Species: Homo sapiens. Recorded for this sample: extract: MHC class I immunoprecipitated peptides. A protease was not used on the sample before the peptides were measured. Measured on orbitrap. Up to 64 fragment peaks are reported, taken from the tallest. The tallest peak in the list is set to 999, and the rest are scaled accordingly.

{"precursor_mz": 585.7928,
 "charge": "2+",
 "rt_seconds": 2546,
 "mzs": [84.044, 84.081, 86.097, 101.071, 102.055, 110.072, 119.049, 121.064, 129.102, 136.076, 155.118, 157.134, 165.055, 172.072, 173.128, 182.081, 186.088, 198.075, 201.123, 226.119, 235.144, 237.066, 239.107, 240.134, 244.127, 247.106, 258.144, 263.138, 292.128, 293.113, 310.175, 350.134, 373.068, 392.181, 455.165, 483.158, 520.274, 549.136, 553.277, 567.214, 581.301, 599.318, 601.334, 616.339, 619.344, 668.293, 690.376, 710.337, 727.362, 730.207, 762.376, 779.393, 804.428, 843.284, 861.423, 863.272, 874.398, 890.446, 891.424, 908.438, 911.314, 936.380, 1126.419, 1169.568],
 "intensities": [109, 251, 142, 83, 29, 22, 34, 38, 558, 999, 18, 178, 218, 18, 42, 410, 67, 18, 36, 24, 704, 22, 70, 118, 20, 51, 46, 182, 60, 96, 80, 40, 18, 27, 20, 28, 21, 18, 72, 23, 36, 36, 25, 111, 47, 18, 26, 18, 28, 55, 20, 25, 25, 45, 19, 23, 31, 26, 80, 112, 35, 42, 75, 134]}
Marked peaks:
* 84.04 = E-H2O immonium
* 84.08 = K-NH3 immonium
* 101.07 = Q immonium
* 102.06 = E immonium
* 136.08 = Y immonium
* 172.07 = int. NG
* 182.08 = y(1)
* 186.09 = int. AN
* 235.14 = a(2)
* 240.13 = int. EK-H2O
* 258.14 = int. EK
* 263.14 = b(2)
* 292.13 = y(2)-H2O
* 293.11 = y(2)-NH3
* 310.18 = b(5)^2+
* 350.13 = y(3)-NH3
* 392.18 = b(3)
* 520.27 = b(4)
* 601.33 = b(5)-H2O
* 619.34 = b(5)
* 690.38 = b(6)
* 762.38 = y(7)-NH3
* 779.39 = y(7)
* 804.43 = b(7)
* 890.45 = y(8)-H2O
* 891.42 = y(8)-NH3
* 908.44 = y(8)
Likeliest peptide: YVEKVANGQY
P(correct): 0.99
Competing matches: none in contention
Mods: none; Calculated monoisotopic mass: 1169.5717 Da; Explained intensity: 61%; Cleavages seen: 7 of 9; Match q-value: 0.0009; Taxon: Homo sapiens